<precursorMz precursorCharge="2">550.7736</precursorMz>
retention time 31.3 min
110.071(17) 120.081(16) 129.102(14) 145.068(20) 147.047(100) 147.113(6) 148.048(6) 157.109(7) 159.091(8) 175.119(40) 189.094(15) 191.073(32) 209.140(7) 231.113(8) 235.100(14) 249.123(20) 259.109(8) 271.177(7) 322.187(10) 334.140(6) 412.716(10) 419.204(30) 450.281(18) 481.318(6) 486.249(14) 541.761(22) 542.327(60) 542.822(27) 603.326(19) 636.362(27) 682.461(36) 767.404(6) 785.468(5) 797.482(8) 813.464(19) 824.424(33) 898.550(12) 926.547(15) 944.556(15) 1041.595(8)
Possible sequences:
1) EFGMWKFR, 99%
Elemental formula: C53H73N13O11S | Mass error: +4.8 ppm | Bond coverage: 7 of 7 | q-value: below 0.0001 | Protein's organism: Akkermansia muciniphila | Measured neutral mass: 1099.533 Da
Ion assignments: F immonium (120.081), y1-H2O (157.109), W immonium (159.091), y1 (175.119), a2 (249.123), b2-H2O (259.109), y2 (322.187), b3 (334.140), y6++ (412.716), y3 (450.281), y7++ (486.249), prec-H2O++ (541.761), y4 (636.362), y5 (767.404), y6 (824.424)

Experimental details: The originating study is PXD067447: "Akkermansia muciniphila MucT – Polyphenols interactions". Organism of origin: Akkermansia muciniphila ATCC BAA-835. Recorded for this sample: strain: MucT (ATCC BAA-835); material: cells; medium: basal medium; treatment: vehicle control; time: 12 h. The peptides come from proteins digested with trypsin. Mass spectrometer: Orbitrap Exploris 480. Fragmentation method: HCD.